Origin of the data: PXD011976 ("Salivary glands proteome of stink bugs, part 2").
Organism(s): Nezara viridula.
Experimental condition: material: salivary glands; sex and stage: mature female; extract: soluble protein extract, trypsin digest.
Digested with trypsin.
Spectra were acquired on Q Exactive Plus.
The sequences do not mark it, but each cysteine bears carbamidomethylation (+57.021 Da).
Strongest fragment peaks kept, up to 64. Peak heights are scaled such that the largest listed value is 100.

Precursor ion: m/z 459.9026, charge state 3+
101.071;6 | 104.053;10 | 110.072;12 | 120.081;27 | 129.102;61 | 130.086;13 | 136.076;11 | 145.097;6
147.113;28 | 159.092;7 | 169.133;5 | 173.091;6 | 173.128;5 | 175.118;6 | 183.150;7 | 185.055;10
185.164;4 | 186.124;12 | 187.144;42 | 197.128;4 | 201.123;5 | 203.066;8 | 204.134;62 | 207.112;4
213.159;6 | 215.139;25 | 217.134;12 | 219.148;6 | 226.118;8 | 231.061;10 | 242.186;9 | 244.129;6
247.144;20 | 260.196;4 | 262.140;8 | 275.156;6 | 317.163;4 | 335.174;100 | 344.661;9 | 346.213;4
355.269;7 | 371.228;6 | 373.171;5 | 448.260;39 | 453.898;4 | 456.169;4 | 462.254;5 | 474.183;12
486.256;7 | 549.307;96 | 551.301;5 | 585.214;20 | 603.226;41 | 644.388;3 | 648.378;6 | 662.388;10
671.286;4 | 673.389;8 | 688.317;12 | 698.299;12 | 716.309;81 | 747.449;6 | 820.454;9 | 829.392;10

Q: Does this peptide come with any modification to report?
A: No reportable modification.

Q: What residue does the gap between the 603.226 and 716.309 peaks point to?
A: The residue matching the gap of 113.083 is leucine or isoleucine (L/I), residue mass 113.084.

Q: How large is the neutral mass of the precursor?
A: The expression (m/z − 1.00728) × 3 evaluates to 1376.686 Da.

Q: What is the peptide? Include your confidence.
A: DDDKELITIMGK
Estimated probability: 0.99
Other contenders: none

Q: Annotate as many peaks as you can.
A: Imm-M 104.053; y1-H2O 129.102; y1-NH3 130.086; y1 147.113; y2-H2O 186.124; internal-IT-CO 187.144; internal-IT-H2O 197.128; a2 203.066; y2 204.134; internal-IT 215.139; b2 231.061; internal-DK 244.129; y5++ 275.156; y3-H2O 317.163; y3 335.174; internal-KEL 371.228; internal-DKE 373.171; y4 448.260; parent-H2O+++ 453.898; b4-H2O 456.169; b4 474.183; internal-DKEL 486.256; y5 549.307; b5-H2O 585.214; b5 603.226; y6 662.388; a6 688.317; b6-H2O 698.299; b6 716.309; b7 829.392